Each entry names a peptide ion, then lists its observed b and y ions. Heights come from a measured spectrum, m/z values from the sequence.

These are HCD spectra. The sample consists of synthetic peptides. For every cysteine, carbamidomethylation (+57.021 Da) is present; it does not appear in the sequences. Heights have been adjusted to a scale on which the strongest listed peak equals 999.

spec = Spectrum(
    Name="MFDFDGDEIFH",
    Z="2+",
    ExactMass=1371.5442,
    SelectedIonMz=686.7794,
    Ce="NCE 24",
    ions=[
    (156.077, 203, "y1+"),
    (279.116, 433, "b2+"),
    (303.145, 182, "y2+"),
    (394.143, 469, "b3+"),
    (416.229, 75, "y3+"),
    (541.212, 89, "b4+"),
    (545.272, 41, "y4+"),
    (621.259, 155, "y10++"),
    (656.238, 77, "b5+"),
    (717.320, 280, "y6+"),
    (832.347, 474, "y7+"),
    (979.416, 342, "y8+"),
    (1094.443, 999, "y9+"),
    (1241.511, 189, "y10+")
]
)

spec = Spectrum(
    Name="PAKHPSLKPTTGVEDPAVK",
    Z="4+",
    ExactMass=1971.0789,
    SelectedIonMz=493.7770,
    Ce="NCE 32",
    ions=[
    (147.113, 340, "y1+"),
    (159.113, 20, "y3++"),
    (169.097, 168, "b2+"),
    (207.639, 52, "y4++"),
    (217.629, 51, "b4++"),
    (246.181, 153, "y2+"),
    (266.156, 37, "b5++"),
    (297.192, 153, "b3+"),
    (309.672, 26, "b6++"),
    (317.218, 45, "y3+"),
    (366.214, 90, "b7++"),
    (379.208, 60, "y7++"),
    (405.900, 23, "b12+++"),
    (414.271, 999, "y4+"),
    (430.261, 157, "b8++"),
    (434.251, 144, "b4+"),
    (438.922, 67, "b13+++"),
    (513.619, 129, "y15+++"),
    (520.279, 278, "b15+++"),
    (529.298, 187, "y5+"),
    (529.311, 187, "b10++"),
    (557.293, 56, "y11++"),
    (608.346, 236, "b12++"),
    (657.880, 138, "b13++"),
    (658.341, 426, "y6+"),
    (721.398, 46, "y14++"),
    (757.409, 87, "y7+"),
    (769.925, 73, "y15++"),
    (779.915, 175, "b15++"),
    (814.430, 152, "y8+"),
    (863.960, 38, "b17++")
]
)

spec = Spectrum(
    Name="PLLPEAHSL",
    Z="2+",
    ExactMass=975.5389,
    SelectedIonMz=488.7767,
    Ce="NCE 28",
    ions=[
    (110.071, 46, "immonium H"),
    (132.102, 31, "y1+"),
    (211.144, 997, "b2+"),
    (219.134, 74, "y2+"),
    (324.228, 276, "b3+"),
    (327.166, 55, "y6++"),
    (356.193, 120, "y3+"),
    (379.713, 65, "b7++"),
    (383.708, 38, "y7++"),
    (421.281, 5, "b4+"),
    (423.229, 53, "b8++"),
    (427.230, 97, "y4+"),
    (550.324, 13, "b5+"),
    (556.273, 33, "y5+"),
    (621.361, 45, "b6+"),
    (653.325, 999, "y6+"),
    (758.420, 33, "b7+"),
    (766.409, 436, "y7+"),
    (879.493, 106, "y8+")
]
)

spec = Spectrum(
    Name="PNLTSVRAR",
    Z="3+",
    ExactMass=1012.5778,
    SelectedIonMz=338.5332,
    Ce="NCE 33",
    ions=[
    (175.119, 460, "y1+"),
    (201.632, 19, "y3++"),
    (212.103, 226, "b2+"),
    (246.156, 168, "y2+"),
    (251.166, 42, "y4++"),
    (294.682, 229, "y5++"),
    (325.187, 48, "b3+"),
    (345.206, 441, "y6++"),
    (384.722, 56, "b7++"),
    (401.748, 575, "y7++"),
    (402.257, 264, "y3+"),
    (420.240, 16, "b8++"),
    (458.770, 999, "y8++"),
    (501.326, 40, "y4+"),
    (588.358, 186, "y5+"),
    (689.405, 343, "y6+")
]
)

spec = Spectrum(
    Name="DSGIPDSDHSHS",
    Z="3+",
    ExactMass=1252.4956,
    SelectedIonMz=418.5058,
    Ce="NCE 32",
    ions=[
    (203.066, 193, "b2+"),
    (243.109, 228, "y2+"),
    (260.088, 132, "b3+"),
    (291.617, 28, "y5++"),
    (330.141, 158, "y3+"),
    (335.133, 56, "y6++"),
    (392.646, 88, "y7++"),
    (441.173, 999, "y8++"),
    (467.200, 218, "y4+"),
    (582.227, 95, "y5+"),
    (669.259, 300, "y6+"),
    (784.286, 491, "y7+"),
    (881.338, 302, "y8+")
]
)

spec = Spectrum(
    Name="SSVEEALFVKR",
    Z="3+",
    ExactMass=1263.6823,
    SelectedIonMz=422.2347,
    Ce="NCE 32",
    ions=[
    (175.071, 354, "b2+"),
    (175.119, 325, "y1+"),
    (201.645, 11, "y3++"),
    (274.140, 14, "b3+"),
    (275.179, 155, "y4++"),
    (303.214, 258, "y2+"),
    (331.721, 142, "y5++"),
    (367.240, 198, "y6++"),
    (402.282, 463, "y3+"),
    (431.761, 183, "y7++"),
    (496.282, 331, "y8++"),
    (532.225, 7, "b5+"),
    (545.816, 130, "y9++"),
    (549.351, 999, "y4+"),
    (589.332, 39, "y10++"),
    (603.262, 6, "b6+"),
    (662.435, 424, "y5+"),
    (733.472, 473, "y6+"),
    (862.515, 391, "y7+"),
    (991.557, 220, "y8+")
]
)

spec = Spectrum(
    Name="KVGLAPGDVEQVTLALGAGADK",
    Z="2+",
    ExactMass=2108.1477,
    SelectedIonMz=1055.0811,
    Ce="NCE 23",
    ions=[
    (398.276, 135, "b4+"),
    (469.313, 641, "b5+"),
    (518.257, 183, "y6+"),
    (631.341, 167, "y7+"),
    (702.378, 166, "y8+"),
    (738.414, 196, "b8+"),
    (820.928, 234, "y17++"),
    (924.515, 96, "b20++"),
    (941.499, 146, "y20++"),
    (966.525, 90, "b10+"),
    (982.028, 207, "b21++"),
    (991.034, 291, "y21++"),
    (1143.637, 99, "y12+"),
    (1193.652, 72, "b12+"),
    (1371.748, 242, "y14+"),
    (1478.821, 162, "b15+"),
    (1591.905, 163, "b16+"),
    (1640.849, 999, "y17+"),
    (1711.886, 283, "y18+")
]
)

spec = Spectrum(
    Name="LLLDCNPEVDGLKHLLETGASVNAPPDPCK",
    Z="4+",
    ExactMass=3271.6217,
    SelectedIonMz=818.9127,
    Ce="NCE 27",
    ions=[
    (147.113, 54, "y1+"),
    (227.175, 508, "b2+"),
    (307.143, 15, "y2+"),
    (340.259, 64, "b3+"),
    (357.168, 543, "y6++"),
    (392.687, 37, "y7++"),
    (404.196, 310, "y3+"),
    (449.708, 23, "y8++"),
    (455.286, 47, "b4+"),
    (499.242, 19, "y9++"),
    (519.223, 13, "y4+"),
    (615.317, 32, "b5+"),
    (616.276, 177, "y5+"),
    (713.329, 999, "y6+"),
    (729.360, 56, "b6+"),
    (730.381, 86, "b20+++"),
    (734.379, 24, "b13++"),
    (759.391, 93, "b21+++"),
    (784.366, 185, "y7+"),
    (792.414, 35, "b22+++"),
    (802.909, 37, "b14++"),
    (816.413, 21, "y23+++"),
    (826.413, 32, "b7+"),
    (830.428, 101, "b23+++"),
    (854.107, 87, "b24+++"),
    (859.451, 35, "b15++"),
    (898.409, 333, "y8+"),
    (955.455, 22, "b8+"),
    (967.494, 23, "y18++"),
    (978.464, 33, "y27+++"),
    (980.514, 46, "b17++"),
    (989.502, 32, "b28+++"),
    (997.477, 53, "y9+"),
    (1054.524, 46, "b9+"),
    (1059.549, 35, "b19++"),
    (1084.509, 42, "y10+"),
    (1095.067, 44, "b20++"),
    (1138.583, 82, "b21++"),
    (1245.139, 30, "b23++"),
    (1272.642, 35, "y24++"),
    (1280.657, 74, "b24++"),
    (1313.615, 28, "y13+")
]
)